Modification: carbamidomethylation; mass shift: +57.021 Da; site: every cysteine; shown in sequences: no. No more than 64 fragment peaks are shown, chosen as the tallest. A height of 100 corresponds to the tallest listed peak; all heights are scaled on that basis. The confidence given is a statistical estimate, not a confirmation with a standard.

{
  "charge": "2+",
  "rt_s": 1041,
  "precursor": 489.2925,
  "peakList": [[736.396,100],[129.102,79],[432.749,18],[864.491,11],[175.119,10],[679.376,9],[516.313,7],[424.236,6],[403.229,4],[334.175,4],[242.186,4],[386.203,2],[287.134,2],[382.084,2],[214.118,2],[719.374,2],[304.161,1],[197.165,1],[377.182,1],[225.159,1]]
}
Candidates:
* IKGYIVER | confident, 99%
PTMs: none
Calculated monoisotopic mass: 976.5706 Da
Precursor error: -0.1 ppm
Intensity explained: 68%
Source protein: Titin (TTN, Q8WZ42)
Order not fixed by the main ion series: none
Assignments:
y1 175.12
b2-NH3 225.16
b2 242.19
y2-NH3 287.13
y2 304.16
internal-GYI 334.18
y3-NH3 386.20
y3 403.23
y7-NH3++ 424.24
y7++ 432.75
y4 516.31
y5 679.38
y6-NH3 719.37
y6 736.40
y7 864.49

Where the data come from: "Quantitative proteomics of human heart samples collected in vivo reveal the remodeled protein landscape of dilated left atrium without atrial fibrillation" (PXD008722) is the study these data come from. The sample comes from Homo sapiens. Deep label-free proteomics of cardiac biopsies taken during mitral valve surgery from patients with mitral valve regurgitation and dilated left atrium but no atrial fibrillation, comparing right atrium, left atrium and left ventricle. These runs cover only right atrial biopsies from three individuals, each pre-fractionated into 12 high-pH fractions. Sample conditions: material: right atrium biopsy; clinical group: mitral valve regurgitation; fraction: 2. Protease: trypsin. Precursors were fragmented using HCD; instrument: Q Exactive.